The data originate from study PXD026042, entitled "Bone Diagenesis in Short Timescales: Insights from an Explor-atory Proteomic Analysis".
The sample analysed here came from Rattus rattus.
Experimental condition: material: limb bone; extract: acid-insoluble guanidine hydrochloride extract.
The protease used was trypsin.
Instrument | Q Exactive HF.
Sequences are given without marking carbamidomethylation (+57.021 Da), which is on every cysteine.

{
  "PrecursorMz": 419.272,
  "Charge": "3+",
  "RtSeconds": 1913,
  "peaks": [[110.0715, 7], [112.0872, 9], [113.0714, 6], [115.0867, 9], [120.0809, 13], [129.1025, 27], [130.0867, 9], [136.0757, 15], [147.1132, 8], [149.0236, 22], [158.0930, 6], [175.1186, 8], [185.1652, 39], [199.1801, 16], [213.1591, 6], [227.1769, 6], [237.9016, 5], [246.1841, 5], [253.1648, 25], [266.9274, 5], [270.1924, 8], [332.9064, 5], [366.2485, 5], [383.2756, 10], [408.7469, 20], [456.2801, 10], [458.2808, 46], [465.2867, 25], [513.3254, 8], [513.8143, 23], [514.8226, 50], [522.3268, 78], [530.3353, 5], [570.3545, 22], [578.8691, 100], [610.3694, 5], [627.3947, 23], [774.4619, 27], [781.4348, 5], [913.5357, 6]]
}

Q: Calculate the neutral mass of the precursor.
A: In daltons, 1254.794, from (m/z − 1.00728) × 3.

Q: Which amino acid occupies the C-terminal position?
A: Lysine (K).

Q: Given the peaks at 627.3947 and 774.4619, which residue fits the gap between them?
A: The residue mass of phenylalanine (F) is 147.0684, which matches the gap of 147.0672.

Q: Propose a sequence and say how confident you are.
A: VLLRFPQRVK (confidence 99%)

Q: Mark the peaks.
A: imm. R-NH3 (112.0872), imm. F (120.0809), y1-H2O (129.1025), y1-NH3 (130.0867), y1 (147.1132), a2 (185.1652), LL-CO internal (199.1801), b2 (213.1591), LL internal (227.1769), y2 (246.1841), LR internal (270.1924), LLR internal (383.2756), y8-NH3 2+ (513.8143), y8 2+ (522.3268), y4 (530.3353), y9-NH3 2+ (570.3545), y9 2+ (578.8691), y5-NH3 (610.3694), y5 (627.3947), y6 (774.4619), y7-NH3 (913.5357)

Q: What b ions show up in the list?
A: b2.

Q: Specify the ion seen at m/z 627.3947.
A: mz=627.3947; ion=y5; description=the last 5 residues (PQRVK), charge 1+

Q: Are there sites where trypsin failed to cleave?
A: The peptide has 2, after R4 and R8.

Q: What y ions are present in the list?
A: y1, y2, y4, y5, y6, y8 and y9.